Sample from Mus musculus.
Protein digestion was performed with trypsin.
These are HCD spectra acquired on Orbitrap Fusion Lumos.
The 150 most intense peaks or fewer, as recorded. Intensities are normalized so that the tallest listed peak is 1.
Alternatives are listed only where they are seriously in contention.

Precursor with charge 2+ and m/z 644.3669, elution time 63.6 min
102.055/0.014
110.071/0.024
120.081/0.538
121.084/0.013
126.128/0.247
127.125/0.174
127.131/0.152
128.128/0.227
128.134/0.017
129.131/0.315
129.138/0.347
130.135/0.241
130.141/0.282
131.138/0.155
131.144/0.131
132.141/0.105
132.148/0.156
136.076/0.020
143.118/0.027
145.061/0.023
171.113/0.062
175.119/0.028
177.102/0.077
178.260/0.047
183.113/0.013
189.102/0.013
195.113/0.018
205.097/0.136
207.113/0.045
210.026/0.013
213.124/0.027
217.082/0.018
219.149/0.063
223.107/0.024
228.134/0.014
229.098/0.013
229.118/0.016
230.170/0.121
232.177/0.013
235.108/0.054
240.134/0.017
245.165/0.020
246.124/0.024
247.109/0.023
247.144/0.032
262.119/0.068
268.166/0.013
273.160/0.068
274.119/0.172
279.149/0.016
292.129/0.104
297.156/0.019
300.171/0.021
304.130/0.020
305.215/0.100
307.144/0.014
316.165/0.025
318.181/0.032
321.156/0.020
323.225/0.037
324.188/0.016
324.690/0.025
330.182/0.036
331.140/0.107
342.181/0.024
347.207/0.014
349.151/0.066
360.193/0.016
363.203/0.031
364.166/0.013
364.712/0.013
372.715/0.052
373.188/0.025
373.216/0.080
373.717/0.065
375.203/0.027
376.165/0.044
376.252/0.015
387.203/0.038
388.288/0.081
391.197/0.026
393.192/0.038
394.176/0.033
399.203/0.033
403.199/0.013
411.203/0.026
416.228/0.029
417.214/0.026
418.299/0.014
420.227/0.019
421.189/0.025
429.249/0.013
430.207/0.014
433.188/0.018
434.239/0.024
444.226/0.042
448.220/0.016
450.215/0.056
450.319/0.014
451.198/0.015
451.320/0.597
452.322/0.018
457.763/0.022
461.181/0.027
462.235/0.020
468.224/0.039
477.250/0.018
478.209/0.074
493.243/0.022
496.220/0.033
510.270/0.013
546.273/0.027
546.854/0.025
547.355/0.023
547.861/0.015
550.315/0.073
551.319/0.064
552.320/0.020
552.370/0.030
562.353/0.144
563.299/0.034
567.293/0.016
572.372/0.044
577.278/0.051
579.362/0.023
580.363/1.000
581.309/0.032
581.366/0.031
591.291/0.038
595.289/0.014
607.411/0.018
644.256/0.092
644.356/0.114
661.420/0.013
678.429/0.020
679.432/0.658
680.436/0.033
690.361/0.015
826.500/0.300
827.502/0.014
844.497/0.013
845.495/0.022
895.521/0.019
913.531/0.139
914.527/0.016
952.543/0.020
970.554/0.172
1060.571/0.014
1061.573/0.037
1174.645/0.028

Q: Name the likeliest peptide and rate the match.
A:
1) IGFGSFVEK(+304.21)	0.95

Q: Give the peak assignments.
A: 580.36 y2, 679.43 y3, 451.32 y1, 120.08 Imm-F, 129.14 tag reporter, 129.13 tag reporter, 826.50 y4, 130.14 tag reporter, 126.13 tag reporter, 130.14 tag reporter, 128.13 tag reporter, 127.13 tag reporter, 274.12 int(FGS-H2O), 970.55 y6, 132.15 tag reporter, 131.14 tag reporter, 127.13 tag reporter, 562.35 y2-H2O, 913.53 y5, 205.10 int(GF), 131.14 tag reporter, 132.14 tag reporter, 292.13 int(FGS), 305.22 intact tag, 177.10 int(GF-CO), 550.32 y7-H2O 2+, 262.12 int(GFG), 349.15 int(GFGS), 219.15 int(FV-CO), 171.11 b2, 235.11 int(SF), 207.11 int(SF-CO), 444.23 b5-H2O, 591.29 b6-H2O, 680.44 y3 isotope, 247.14 int(FV), 318.18 b3, 581.37 y2 isotope, 1174.65 y8, 375.20 b4, 143.12 a2, 391.20 int(GSFV), 434.24 a5, 145.06 int(GS), 300.17 b3-H2O, 952.54 y6-H2O, 462.24 b5, 895.52 y5-H2O, 452.32 y1 isotope, 128.13 tag reporter, 229.12 int(VE), 914.53 y5 isotope, 690.36 b7-H2O, 827.50 y4 isotope, 102.06 Imm-E, 347.21 a4, 661.42 y3-H2O, 121.08 Imm-F isotope

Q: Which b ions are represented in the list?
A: b2, b3, b4 and b5.